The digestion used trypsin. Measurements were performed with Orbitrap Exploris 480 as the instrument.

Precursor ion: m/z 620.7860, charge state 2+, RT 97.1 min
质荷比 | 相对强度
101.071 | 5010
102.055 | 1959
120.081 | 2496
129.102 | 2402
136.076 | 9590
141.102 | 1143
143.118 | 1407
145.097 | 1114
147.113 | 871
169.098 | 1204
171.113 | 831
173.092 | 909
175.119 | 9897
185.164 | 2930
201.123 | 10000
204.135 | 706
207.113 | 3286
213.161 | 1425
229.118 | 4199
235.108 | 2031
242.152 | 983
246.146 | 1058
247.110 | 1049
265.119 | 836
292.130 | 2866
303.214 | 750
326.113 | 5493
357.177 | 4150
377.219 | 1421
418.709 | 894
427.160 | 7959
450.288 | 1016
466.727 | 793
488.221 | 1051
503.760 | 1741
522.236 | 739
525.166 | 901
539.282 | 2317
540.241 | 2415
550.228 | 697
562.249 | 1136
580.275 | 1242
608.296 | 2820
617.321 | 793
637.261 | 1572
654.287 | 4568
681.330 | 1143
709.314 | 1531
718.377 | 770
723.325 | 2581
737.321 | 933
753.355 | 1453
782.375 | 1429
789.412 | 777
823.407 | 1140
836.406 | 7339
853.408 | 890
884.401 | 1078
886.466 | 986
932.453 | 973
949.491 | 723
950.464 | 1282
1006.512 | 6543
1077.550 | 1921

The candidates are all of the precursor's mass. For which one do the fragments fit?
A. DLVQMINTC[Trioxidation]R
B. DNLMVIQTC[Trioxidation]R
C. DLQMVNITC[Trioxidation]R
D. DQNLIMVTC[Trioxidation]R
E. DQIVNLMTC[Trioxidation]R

Candidate C. b and y ions that find a matching peak: 5 for A, 3 for B, 10 for C, 3 for D and 5 for E.

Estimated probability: 90%
What each peak is: 175.12: y1 | 326.11: y2 | 427.16: y3 | 540.24: y4 | 654.29: y5 | 753.36: y6 | 884.40: y7 | 229.12: b2 | 357.18: b3 | 488.22: b4 | 522.24: y4-H2O | 637.26: y5-NH3 | 201.12: a2 | 101.07: imm(Q)